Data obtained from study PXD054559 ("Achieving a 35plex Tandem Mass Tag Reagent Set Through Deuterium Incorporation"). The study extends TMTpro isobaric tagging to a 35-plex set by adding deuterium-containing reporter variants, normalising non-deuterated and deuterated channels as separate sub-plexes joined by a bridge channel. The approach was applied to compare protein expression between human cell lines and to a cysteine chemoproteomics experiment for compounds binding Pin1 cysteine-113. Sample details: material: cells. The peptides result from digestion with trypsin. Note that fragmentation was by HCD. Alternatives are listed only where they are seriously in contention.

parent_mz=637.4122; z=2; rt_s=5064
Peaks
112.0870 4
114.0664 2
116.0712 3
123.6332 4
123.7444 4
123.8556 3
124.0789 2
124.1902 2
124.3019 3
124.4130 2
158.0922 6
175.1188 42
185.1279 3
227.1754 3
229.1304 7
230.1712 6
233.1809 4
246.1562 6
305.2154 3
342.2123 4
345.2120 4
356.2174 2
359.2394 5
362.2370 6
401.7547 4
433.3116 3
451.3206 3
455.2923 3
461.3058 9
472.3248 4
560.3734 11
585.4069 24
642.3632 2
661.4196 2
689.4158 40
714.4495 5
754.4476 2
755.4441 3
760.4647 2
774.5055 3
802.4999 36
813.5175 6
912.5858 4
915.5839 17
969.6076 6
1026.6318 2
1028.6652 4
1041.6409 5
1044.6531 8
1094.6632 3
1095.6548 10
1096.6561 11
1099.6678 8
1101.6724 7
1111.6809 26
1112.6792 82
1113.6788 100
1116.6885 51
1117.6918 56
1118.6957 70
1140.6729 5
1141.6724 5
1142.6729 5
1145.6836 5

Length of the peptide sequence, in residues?
9 residues.

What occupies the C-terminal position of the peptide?
That is arginine (R).

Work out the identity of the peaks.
{"175.12": "y1", "246.16": "y2", "359.24": "y3", "472.32": "y4", "585.41": "y5", "714.45": "y6", "813.52": "y7", "912.59": "y8", "362.24": "b1", "461.31": "b2", "560.37": "b3", "689.42": "b4", "802.50": "b5", "915.58": "b6", "1028.67": "b7", "158.09": "y1-NH3", "229.13": "y2-NH3", "342.21": "y3-NH3", "455.29": "y4-NH3", "433.31": "a2", "661.42": "a4", "774.51": "a5", "356.22": "internal ELL", "112.09": "imm(R-NH3)", "305.22": "cleaved tag"}

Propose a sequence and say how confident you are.
[TMTpro]-GVVELLLAR - near certain, 99%

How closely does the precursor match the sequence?
Theory gives m/z 637.4118; the error is then +0.7 ppm.

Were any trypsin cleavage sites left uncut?
No missed cleavages.

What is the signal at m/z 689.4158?
m/z: 689.4158 | Ion: b4 | Description: the first 4 residues (GVVE), charge 1+

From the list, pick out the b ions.
b1, b2, b3, b4, b5, b6 and b7.